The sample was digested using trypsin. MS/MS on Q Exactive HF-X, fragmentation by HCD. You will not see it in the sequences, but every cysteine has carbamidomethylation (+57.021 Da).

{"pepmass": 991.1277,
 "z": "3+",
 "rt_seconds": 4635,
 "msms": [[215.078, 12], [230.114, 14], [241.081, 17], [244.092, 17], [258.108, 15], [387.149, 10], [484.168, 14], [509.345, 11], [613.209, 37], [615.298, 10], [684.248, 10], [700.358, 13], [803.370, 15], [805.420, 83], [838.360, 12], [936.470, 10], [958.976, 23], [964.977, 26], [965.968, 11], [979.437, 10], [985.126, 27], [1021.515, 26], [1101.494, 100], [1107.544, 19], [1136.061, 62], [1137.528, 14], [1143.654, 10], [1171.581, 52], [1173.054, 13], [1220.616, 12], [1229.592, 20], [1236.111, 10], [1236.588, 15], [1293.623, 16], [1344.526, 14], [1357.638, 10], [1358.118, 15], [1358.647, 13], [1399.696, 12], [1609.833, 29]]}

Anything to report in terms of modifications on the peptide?
Nope.

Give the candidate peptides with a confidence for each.
QEENEAGGDLGFDPLGLKPSNPESWER
Assignment confidence: confident
Lower-ranked matches: none close

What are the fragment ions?
230.114 is a2, 241.081 is b2-17, 244.092 is internal-EN, 258.108 is b2, 387.149 is b3, 484.168 is b4-17, 509.345 is internal-PLGLK, 613.209 is b5-17, 615.298 is y10(2+), 684.248 is b6-17, 700.358 is y12(2+), 803.370 is y6, 805.420 is y14(2+), 936.470 is y16(2+), 964.977 is y17(2+), 985.126 is precursor-18(3+), 1021.515 is y18(2+), 1101.494 is y9, 1107.544 is y20(2+), 1136.061 is y21(2+), 1171.581 is y22(2+), 1229.592 is y10, 1344.526 is b13-18, 1357.638 is y25(2+), 1399.696 is y12, 1609.833 is y14